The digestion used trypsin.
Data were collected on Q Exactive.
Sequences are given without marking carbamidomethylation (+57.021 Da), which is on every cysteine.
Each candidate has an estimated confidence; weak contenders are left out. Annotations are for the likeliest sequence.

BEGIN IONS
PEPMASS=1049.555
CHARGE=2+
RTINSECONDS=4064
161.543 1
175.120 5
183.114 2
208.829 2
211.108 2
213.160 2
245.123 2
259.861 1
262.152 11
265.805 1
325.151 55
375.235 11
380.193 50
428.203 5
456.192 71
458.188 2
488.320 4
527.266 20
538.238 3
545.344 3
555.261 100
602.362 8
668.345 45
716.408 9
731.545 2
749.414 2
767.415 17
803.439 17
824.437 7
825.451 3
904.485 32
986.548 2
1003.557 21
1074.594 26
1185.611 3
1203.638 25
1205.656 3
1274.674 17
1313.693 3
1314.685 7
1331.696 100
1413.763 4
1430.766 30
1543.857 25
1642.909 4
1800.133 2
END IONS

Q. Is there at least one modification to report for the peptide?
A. Yes, modified as follows: cyclisation to pyroglutamate on the N-terminus.

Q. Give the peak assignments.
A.
- y1 +R, 175.120
- y2 +S, 262.152
- y3 +I, 375.235
- y4 +I, 488.320
- y5 +G, 545.344
- y6 +G, 602.362
- y7 +N, 716.408
- y8 +S, 803.439
- y9 +T, 904.485
- y10 +V, 1003.557
- y11 +A, 1074.594
- y12 +E, 1203.638
- y13 +A, 1274.674
- y14 +G, 1331.696
- y15 +V, 1430.766
- y16 +L, 1543.857
- y17 +V, 1642.909
- b2 +[-17.0265]-QV, 211.108
- b3 +N, 325.151
- b4 +M, 456.192
- b5 +V, 555.261
- b6 +L, 668.345
- b7 +V, 767.415
- b8 +G, 824.437
- y2-NH3, 245.123
- y14-H2O, 1313.693
- b5-NH3, 538.238
- a2, 183.114
- a5, 527.266
- internal-VL, 213.160

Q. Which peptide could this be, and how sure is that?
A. [-17.0265]-QVNMVLVGAEAVTSNGGIISR
Confidence in the match: high

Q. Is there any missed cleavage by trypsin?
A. Zero.

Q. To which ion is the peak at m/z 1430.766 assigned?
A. Assignment for m/z 1430.766: y15, i.e. the last 15 residues (VGAEAVTSNGGIISR), charge 1+.